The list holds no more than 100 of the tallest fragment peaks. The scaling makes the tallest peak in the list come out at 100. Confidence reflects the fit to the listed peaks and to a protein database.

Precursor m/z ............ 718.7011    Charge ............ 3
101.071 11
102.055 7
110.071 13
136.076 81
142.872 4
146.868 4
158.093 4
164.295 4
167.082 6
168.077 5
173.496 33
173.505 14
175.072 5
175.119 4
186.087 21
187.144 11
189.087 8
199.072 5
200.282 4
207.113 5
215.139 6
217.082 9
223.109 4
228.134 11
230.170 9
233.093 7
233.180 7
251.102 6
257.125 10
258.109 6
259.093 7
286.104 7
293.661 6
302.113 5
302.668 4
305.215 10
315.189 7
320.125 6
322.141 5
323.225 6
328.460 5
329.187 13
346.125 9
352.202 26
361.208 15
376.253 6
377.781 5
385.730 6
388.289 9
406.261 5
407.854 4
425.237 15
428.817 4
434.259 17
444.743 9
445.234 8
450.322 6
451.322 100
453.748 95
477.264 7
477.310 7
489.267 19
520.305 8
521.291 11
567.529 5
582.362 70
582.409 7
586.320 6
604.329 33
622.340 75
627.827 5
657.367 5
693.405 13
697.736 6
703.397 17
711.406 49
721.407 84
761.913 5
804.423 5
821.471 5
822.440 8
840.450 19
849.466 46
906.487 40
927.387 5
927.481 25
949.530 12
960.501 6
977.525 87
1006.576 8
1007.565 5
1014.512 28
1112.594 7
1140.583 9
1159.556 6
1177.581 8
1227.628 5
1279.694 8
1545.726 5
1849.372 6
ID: [+304.2071]-ESTVQGAYSSEEMK[+304.2071] (confidence 99%)
Modifications: a TMTpro tag on the N-terminus and a TMTpro tag on K14 | Chemical formula: C79[13C]14H150N18[15N]4O33S | Precursor error: +0.3 ppm | Bonds covered: 13 of 13 | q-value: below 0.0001 | Organism: Mus musculus
Peak annotations:
y1+	451.322
y2+	582.362
y3+	711.406
y4+	840.450
y5+	927.481
y6+	1014.512
y7+	1177.581
b1+	434.259
b2+	521.291
b3+	622.340
b4+	721.407
b5+	849.466
b6+	906.487
b7+	977.525
b8+	1140.583
b9+	1227.628
y4-H2O+	822.440
y7-H2O+	1159.556
b3-H2O+	604.329
b4-H2O+	703.397
b7-NH3+	960.501
a1+	406.261
a5+	821.471
a7+	949.530
a8+	1112.594
internal QG-CO	158.093
internal SS	175.072
internal QG	186.087
internal ST	189.087
internal SE-H2O	199.072
internal SE	217.082
internal YS-CO	223.109
internal VQ	228.134
internal YS-H2O	233.093
internal YS	251.102
internal QGA	257.125
internal EE	259.093
internal AYS	322.141
internal SEE	346.125
immonium Q	101.071
immonium E	102.055
immonium Y	136.076
intact tag	305.215

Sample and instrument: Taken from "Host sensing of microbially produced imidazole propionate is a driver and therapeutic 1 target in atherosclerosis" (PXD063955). The sample originates from Mus musculus. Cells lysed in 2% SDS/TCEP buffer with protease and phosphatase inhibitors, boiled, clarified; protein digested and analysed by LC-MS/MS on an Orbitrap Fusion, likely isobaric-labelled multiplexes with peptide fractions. The sample was digested using trypsin. The measurements used Orbitrap Fusion as the mass spectrometer and HCD for fragmentation.